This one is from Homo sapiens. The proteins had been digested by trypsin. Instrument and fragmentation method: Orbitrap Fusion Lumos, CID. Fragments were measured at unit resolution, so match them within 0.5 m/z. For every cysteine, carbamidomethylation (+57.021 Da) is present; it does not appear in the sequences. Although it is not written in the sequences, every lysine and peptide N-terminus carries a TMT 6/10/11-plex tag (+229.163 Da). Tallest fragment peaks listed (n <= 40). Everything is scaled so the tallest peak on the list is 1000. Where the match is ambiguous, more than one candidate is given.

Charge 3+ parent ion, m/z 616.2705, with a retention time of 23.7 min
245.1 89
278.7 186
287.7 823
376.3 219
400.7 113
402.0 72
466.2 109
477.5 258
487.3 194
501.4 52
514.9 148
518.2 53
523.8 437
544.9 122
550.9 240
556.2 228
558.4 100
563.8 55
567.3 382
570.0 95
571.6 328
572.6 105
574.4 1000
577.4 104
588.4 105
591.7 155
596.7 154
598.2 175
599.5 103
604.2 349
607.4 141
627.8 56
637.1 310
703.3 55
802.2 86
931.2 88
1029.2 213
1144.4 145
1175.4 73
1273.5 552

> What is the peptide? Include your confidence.
GDSDS[+79.9663]EEDEPTK
Estimated confidence: 95%
Alternatives: GDS[+79.9663]DSEEDEPTK (5%)
Too few site-determining ions to place the modification firmly.

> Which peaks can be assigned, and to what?
376.3: y1+ +K; 477.5: y2+ +T; 574.4: y3+ +P; 287.7: y3++; 703.3: y4+ +E; 604.2: b4+; 1029.2: b7+ +S[+79.9663]EE; 1144.4: b8+ +D; 1273.5: b9+ +E; 402.0: b6-H3PO4++; 466.2: b7-H3PO4++; 523.8: b8-H3PO4++; 563.8: b8-H2O++; 1175.4: b9-H3PO4+; 588.4: b9-H3PO4++; 637.1: b9++ or b10-H3PO4++

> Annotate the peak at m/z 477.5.
Peak at m/z 477.5, assigned y2+: the last 2 residues (TK), charge 1+.

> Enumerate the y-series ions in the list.
y1, y2, y3 and y4.

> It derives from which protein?
Proline-rich protein PRCC (PRCC, Q92733), residues 155 to 166.